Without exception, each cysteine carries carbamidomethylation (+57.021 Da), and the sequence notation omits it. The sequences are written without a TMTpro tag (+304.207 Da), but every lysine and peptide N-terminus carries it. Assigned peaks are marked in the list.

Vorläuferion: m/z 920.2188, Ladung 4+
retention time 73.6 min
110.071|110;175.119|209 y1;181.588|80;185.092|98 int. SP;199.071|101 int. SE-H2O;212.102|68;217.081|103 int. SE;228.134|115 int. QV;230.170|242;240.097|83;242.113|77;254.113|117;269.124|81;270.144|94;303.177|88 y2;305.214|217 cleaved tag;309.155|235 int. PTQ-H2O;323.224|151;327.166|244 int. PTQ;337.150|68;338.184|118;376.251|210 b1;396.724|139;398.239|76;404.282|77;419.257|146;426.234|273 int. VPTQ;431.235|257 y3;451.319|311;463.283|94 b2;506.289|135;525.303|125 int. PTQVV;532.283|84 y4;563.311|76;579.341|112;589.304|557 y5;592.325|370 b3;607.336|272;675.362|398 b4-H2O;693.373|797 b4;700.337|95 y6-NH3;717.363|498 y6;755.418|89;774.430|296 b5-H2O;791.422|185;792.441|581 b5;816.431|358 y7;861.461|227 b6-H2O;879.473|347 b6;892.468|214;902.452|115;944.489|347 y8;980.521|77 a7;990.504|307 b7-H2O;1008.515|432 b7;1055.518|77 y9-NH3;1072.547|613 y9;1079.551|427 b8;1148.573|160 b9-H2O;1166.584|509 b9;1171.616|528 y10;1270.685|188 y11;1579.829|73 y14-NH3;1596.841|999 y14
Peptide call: ASETVSEASPSSTASQTGVPTQVVQQVQGTQQR
Confidence: 99%
Modified residues: only the fixed ones
Precursor neutral mass: 3676.846 Da

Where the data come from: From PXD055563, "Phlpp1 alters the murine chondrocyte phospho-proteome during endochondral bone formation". Organism(s): Mus musculus. Proteins were cut into peptides with trypsin. Acquired on Orbitrap Fusion Lumos.